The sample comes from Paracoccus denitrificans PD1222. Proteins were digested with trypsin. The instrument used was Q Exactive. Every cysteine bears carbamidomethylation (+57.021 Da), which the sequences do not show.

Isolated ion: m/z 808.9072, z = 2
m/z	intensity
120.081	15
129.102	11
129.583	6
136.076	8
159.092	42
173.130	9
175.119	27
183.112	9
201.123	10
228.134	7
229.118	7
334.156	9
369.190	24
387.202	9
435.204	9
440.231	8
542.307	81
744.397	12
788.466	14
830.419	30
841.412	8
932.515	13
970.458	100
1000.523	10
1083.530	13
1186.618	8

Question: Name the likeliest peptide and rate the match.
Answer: VTWFLPDTDPQAAR
Confidence in the match: very high, 99%

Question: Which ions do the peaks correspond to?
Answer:
mz,ion
120.08,immonium F
159.09,immonium W
173.13,a2
175.12,y1
183.11,b2-H2O
201.12,b2
334.16,int(WF)
369.19,b3-H2O
387.20,b3
435.20,int(TWF)
542.31,y5
970.46,y9
1083.53,y10

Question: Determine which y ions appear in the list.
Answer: y1, y5, y9 and y10.

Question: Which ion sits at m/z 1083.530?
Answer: m/z 1083.530: y10, the last 10 residues (LPDTDPQAAR), charge 1+.

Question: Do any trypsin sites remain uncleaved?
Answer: Missed cleavages: none.

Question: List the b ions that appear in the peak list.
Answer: b2 and b3.